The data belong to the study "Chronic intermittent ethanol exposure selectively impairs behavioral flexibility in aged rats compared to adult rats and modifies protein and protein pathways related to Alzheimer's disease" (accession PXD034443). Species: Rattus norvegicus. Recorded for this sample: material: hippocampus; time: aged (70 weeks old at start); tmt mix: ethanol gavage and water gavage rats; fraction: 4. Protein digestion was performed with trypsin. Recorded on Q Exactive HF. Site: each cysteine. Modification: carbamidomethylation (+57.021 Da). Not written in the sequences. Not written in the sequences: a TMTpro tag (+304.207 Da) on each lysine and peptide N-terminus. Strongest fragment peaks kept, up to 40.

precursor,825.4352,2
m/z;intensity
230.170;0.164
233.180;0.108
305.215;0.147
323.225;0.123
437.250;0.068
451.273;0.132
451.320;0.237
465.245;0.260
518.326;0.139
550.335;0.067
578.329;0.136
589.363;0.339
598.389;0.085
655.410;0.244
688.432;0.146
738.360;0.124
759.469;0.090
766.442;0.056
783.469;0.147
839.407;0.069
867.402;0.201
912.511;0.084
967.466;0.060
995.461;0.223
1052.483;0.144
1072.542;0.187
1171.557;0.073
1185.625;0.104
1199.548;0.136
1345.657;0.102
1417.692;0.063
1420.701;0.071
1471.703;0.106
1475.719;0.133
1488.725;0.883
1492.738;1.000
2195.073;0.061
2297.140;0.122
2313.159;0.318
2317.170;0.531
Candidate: CICEQGFK
Match confidence: 0.99
Not ruled out: none
Chemical formula: C59[13C]14H118N14[15N]4O20S2
Theoretical neutral mass: 1648.8562 Da
Explained intensity: 38%
Cleavages seen: 7 of 7
Protein match: Tenascin (Tnc, A0A8I6ARC1)
Protein's organism: Rattus norvegicus
Peak annotations: cleaved tag = 305.215; a1 = 437.250; y1 = 451.320; b1 = 465.245; a2 = 550.335; b2 = 578.329; y2 = 598.389; y3 = 655.410; b3 = 738.360; y4-NH3 = 766.442; y4 = 783.469; a4 = 839.407; b4 = 867.402; y5 = 912.511; a5 = 967.466; b5 = 995.461; b6 = 1052.483; y6 = 1072.542; a7 = 1171.557; y7 = 1185.625; b7 = 1199.548